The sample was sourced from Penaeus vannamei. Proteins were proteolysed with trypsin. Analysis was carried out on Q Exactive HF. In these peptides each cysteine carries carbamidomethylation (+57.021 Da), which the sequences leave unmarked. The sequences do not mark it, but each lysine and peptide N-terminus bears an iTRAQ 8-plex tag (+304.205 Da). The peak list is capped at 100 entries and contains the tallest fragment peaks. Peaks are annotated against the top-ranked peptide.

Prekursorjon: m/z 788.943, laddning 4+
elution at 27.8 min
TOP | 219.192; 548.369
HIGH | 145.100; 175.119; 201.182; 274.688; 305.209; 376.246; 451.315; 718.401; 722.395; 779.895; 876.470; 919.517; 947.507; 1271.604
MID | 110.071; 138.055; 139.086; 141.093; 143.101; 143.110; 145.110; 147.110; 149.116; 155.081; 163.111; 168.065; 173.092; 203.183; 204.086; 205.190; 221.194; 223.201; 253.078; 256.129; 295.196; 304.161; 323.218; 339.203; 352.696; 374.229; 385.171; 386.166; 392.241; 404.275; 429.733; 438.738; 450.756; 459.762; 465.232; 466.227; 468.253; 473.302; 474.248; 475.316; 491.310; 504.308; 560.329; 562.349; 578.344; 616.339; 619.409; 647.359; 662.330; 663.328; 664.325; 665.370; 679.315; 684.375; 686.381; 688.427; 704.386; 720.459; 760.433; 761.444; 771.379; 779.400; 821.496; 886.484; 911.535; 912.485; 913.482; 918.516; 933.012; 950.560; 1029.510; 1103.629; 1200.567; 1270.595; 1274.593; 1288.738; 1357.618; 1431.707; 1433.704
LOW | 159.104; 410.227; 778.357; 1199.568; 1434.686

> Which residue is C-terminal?
Residue: lysine (K).

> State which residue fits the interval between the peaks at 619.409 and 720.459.
The observed gap, 101.050, agrees with the residue mass of threonine (T), 101.048.

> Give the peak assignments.
256.129 PGT internal | 274.688 y2++ | 339.203 PIQ internal | 385.171 PGTE internal | 392.241 b1 | 451.315 y1 | 473.302 b2-H2O | 491.310 b2 | 548.369 y2 | 560.329 b3-H2O | 578.344 b3 | 619.409 y3 | 647.359 b4-H2O | 665.370 b4 | 704.386 b5-H2O | 720.459 y4 | 722.395 b5 | 821.496 y5 | 876.470 b7 | 911.535 y11++ | 918.516 PGTETK internal | 919.517 a8 | 933.012 b14++ | 947.507 b8 | 950.560 y6 | 1103.629 y15++ | 1288.738 y9

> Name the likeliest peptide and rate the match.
{"SVSSGPGAPGTETKPIQETTAPK": "99%"}

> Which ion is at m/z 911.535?
The peak at m/z 911.535 belongs to y11++, i.e. the last 11 residues (TKPIQETTAPK), charge 2+.

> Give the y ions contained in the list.
y1, y2, y3, y4, y5, y6, y9, y11 and y15.

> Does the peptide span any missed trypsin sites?
No site was missed.